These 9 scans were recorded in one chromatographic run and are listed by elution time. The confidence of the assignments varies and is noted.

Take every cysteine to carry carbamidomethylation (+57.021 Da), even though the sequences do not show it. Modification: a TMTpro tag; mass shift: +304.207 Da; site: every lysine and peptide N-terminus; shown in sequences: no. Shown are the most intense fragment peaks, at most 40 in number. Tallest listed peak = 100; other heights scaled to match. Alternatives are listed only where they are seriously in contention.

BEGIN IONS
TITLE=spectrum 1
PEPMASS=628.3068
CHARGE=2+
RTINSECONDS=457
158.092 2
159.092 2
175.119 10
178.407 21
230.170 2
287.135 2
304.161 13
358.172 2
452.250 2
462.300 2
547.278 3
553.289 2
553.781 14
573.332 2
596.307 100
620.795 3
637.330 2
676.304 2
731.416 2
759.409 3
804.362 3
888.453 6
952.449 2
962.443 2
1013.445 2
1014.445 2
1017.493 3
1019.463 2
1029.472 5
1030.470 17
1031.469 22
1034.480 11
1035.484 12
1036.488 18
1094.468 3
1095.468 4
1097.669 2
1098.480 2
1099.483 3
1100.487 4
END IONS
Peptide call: M(ox)QGWEER, 0.90
Error: +0.2 ppm
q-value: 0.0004
Residues the ladder does not order: W4-E5
Fragment matches: [(596.31, "precursor-CH4SO++"), (304.16, "y2"), (175.12, "y1"), (888.45, "b5-CH4SO"), (759.41, "b4-CH4SO"), (804.36, "y6"), (1017.49, "b6-CH4SO"), (573.33, "b3-CH4SO"), (952.45, "b5"), (159.09, "Imm-W"), (452.25, "b1"), (287.14, "y2-NH3"), (676.30, "y5"), (158.09, "y1-NH3"), (637.33, "b3")]

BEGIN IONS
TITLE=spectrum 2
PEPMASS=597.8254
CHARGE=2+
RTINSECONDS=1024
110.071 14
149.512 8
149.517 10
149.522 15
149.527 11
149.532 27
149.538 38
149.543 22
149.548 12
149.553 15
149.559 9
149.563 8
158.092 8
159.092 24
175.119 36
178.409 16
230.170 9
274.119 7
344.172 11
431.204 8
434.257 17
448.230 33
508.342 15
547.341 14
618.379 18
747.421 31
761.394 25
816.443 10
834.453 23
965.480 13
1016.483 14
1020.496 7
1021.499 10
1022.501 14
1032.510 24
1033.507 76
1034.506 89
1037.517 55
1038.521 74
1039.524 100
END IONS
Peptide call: ELAESWR, 0.99
Error: -0.2 ppm
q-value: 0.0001
Residues the ladder does not order: none
Fragment matches: [(175.12, "y1"), (448.23, "y3"), (747.42, "b4"), (761.39, "y6"), (159.09, "Imm-W"), (834.45, "b5"), (618.38, "b3"), (434.26, "b1"), (547.34, "b2"), (344.17, "y2-NH3"), (816.44, "b5-H2O"), (158.09, "y1-NH3"), (431.20, "y3-NH3")]

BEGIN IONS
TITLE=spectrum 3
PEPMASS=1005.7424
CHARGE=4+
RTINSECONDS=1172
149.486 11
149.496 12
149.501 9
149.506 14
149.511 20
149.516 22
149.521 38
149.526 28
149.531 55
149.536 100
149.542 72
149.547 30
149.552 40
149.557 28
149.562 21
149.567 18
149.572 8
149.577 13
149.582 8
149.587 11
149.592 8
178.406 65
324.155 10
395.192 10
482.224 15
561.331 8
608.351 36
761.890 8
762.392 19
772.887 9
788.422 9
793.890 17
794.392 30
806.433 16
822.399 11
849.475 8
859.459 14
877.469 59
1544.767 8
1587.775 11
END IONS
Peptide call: AGQGTSAPPEASPTAAPESSTSFPPAPTSGM(ox)SHPPPAAR, 0.60
Fragment matches: [(877.47, "b7"), (608.35, "y6"), (794.39, "y16++ isotope"), (793.89, "y16++"), (806.43, "b6"), (859.46, "b7-H2O"), (788.42, "b6-H2O"), (849.48, "a7"), (761.89, "y16-CH4SO++"), (561.33, "b3")]

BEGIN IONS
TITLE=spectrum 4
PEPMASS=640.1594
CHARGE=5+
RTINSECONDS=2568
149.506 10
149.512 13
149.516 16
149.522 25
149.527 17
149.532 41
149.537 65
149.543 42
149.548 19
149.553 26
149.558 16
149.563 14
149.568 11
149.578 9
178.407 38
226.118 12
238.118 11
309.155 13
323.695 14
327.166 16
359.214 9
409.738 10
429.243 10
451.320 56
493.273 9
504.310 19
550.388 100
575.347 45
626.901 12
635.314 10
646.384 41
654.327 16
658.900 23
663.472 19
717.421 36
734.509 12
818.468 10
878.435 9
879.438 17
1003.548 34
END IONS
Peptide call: GAAAAATGQPGTAPAGTPGAPPLAGM(ox)AIVK, 0.90
Error: +1.1 ppm
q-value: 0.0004
Residues the ladder does not order: G1-A3, G8-Q9, P10-A20, P21-M26
Fragment matches: [(550.39, "y2"), (451.32, "y1"), (575.35, "b4"), (646.38, "b5"), (717.42, "b6"), (1003.55, "b9"), (658.90, "y10++"), (504.31, "b3"), (663.47, "y3"), (327.17, "internal-PGTA"), (226.12, "internal-QP"), (626.90, "y10-CH4SO++"), (734.51, "y4"), (818.47, "b7")]

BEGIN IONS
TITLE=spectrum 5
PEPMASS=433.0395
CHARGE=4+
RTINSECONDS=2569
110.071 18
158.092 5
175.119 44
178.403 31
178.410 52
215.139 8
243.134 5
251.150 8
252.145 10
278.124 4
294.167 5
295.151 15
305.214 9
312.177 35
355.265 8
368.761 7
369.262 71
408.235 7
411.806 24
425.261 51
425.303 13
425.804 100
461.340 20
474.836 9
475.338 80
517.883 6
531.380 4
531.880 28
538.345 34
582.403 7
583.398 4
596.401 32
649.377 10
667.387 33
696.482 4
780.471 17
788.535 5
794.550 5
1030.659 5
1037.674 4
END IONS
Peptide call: KLVLEIIHR, 0.99
Error: +1.0 ppm
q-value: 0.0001
Residues the ladder does not order: none
Fragment matches: [(425.80, "b2++"), (475.34, "b3++"), (369.26, "b1++"), (425.26, "y3"), (175.12, "y1"), (312.18, "y2"), (538.35, "y4"), (667.39, "y5"), (596.40, "b5++"), (531.88, "b4++"), (110.07, "Imm-H"), (780.47, "y6"), (295.15, "y2-NH3"), (649.38, "y5-H2O"), (305.21, "cleaved tag"), (215.14, "internal-LE-CO"), (251.15, "internal-IH"), (408.24, "y3-NH3"), (294.17, "y2-H2O"), (243.13, "internal-LE"), (158.09, "y1-NH3")]

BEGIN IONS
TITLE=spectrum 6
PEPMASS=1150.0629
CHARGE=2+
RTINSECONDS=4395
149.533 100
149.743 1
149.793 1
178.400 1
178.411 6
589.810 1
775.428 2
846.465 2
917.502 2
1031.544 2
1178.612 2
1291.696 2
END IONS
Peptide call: NENLAANFLLQQNFDED, 0.90
Error: +1.0 ppm
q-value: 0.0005
Residues the ladder does not order: N1-L4, L10-D17
Fragment matches: [(1178.61, "b8"), (846.47, "b5"), (917.50, "b6"), (1031.54, "b7"), (775.43, "b4"), (1291.70, "b9")]

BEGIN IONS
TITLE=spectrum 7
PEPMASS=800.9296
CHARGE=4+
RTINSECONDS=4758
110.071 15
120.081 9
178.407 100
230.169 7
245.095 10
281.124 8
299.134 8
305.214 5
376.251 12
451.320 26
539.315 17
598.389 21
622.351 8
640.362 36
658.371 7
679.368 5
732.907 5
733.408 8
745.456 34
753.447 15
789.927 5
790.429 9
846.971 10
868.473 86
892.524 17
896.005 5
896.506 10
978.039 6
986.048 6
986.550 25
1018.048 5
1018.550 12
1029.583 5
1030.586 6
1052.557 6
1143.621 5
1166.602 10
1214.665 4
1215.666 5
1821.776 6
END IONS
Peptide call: AYTIDPSNPM(ox)VLNHLANHFFFK, 0.99
Error: +3.7 ppm
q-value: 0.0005
Residues the ladder does not order: P6-S7, P9-M10, V11-L12, H14-L15
Fragment matches: [(868.47, "b5"), (640.36, "b3"), (745.46, "y3"), (451.32, "y1"), (598.39, "y2"), (539.32, "b2"), (892.52, "y4"), (753.45, "b4"), (110.07, "Imm-H"), (376.25, "b1"), (896.51, "y12++ isotope"), (1166.60, "b8"), (245.10, "internal-PM(ox)"), (120.08, "Imm-F"), (790.43, "y10++ isotope"), (299.13, "internal-PSN"), (281.12, "internal-PSN-H2O"), (622.35, "b3-H2O"), (733.41, "y9++ isotope"), (986.05, "y14-CH4SO++"), (1052.56, "b7"), (1030.59, "y5 isotope"), (1215.67, "y7 isotope"), (1029.58, "y5"), (896.01, "y12++"), (789.93, "y10++"), (305.21, "cleaved tag"), (1018.05, "y14++"), (1143.62, "y6"), (732.91, "y9++"), (1214.67, "y7")]

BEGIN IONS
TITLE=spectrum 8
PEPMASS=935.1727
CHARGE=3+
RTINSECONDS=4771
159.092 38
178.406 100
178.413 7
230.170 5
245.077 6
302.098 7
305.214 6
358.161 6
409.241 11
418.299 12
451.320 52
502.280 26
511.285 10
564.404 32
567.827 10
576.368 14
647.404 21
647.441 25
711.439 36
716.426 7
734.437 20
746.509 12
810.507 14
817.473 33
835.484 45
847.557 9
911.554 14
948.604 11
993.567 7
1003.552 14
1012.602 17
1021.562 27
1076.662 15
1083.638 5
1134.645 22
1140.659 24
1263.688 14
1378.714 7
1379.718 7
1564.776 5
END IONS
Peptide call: LSAASTWLEDEGVGATTVM(ox)LK, 0.99
Error: -0.3 ppm
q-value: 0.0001
Residues the ladder does not order: S2-A3, E11-G12
Fragment matches: [(451.32, "y1"), (835.48, "b6"), (159.09, "Imm-W"), (711.44, "y3"), (817.47, "b6-H2O"), (564.40, "y2"), (1021.56, "b7"), (647.44, "y3-CH4SO"), (1140.66, "y8"), (1134.65, "b8"), (647.40, "b4"), (734.44, "b5"), (1012.60, "y6"), (1076.66, "y8-CH4SO"), (810.51, "y4"), (576.37, "b3"), (1263.69, "b9"), (911.55, "y5"), (1003.55, "b7-H2O"), (746.51, "y4-CH4SO"), (418.30, "b1"), (948.60, "y6-CH4SO"), (847.56, "y5-CH4SO"), (302.10, "internal-DEG"), (1379.72, "b10 isotope"), (993.57, "a7"), (1378.71, "b10"), (716.43, "b5-H2O"), (305.21, "cleaved tag"), (245.08, "internal-ED"), (358.16, "internal-LED"), (1564.78, "b12"), (1083.64, "y7")]

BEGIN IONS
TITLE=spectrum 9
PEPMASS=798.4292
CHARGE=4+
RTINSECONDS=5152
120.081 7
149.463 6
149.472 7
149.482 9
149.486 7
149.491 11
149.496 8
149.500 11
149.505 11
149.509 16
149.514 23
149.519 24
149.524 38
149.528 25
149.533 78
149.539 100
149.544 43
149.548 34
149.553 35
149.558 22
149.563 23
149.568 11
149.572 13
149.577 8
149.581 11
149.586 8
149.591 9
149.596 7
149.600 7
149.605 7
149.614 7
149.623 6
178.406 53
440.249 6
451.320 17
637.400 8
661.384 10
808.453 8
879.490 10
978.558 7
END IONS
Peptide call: QDLFAVDTQVGTVTSLTAGGSGGSWK, 0.60
Fragment matches: [(451.32, "y1"), (879.49, "b5"), (661.38, "b3"), (637.40, "y2"), (808.45, "b4"), (120.08, "Imm-F"), (978.56, "b6")]

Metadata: The sample was prepared from Homo sapiens. Digestion protease: trypsin. Instrument and fragmentation method: Orbitrap Fusion Lumos, HCD.